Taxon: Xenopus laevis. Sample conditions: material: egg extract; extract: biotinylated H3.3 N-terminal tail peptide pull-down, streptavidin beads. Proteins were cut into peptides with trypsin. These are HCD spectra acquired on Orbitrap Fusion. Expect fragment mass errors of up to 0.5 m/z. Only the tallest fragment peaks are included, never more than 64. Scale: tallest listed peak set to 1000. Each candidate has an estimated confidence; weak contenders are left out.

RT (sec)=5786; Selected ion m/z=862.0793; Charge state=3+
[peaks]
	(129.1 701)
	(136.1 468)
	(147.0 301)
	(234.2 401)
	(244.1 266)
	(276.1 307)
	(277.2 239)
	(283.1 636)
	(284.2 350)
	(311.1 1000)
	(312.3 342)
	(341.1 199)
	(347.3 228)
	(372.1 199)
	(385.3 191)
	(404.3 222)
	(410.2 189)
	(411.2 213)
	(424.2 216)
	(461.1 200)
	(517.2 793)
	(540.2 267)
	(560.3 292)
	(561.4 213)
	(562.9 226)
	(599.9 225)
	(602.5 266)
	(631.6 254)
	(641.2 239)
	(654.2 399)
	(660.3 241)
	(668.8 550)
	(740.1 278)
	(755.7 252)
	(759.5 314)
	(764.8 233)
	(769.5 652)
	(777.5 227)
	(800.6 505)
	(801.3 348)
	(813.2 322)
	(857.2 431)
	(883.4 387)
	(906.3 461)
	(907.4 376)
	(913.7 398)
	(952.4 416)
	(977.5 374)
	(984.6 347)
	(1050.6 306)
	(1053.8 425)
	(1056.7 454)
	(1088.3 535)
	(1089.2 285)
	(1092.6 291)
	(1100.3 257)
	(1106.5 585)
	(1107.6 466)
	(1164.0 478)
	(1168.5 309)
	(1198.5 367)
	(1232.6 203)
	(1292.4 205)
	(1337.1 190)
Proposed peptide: FYVPPTQDDGGDSVEAFAQNVLSK (prob. 90%)
Matched intensity: 33% | Cleavages seen: 10 of 23 | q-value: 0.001 | From protein: FACT complex subunit SSRP1 (ssrp1, Q9W602) | Species: Xenopus laevis
Marked peaks: 311.1 -> b2; 129.1 -> y1-H2O; 283.1 -> a2; 1106.5 -> y10; 1088.3 -> y21²⁺; 136.1 -> imm(Y); 1107.6 -> y10 13C; 234.2 -> y2; 913.7 -> b17²⁺; 977.5 -> y9; 759.5 -> y7; 147.0 -> y1; 560.3 -> y5; 740.1 -> b14²⁺; 347.3 -> y3; 1292.4 -> b12; 410.2 -> b3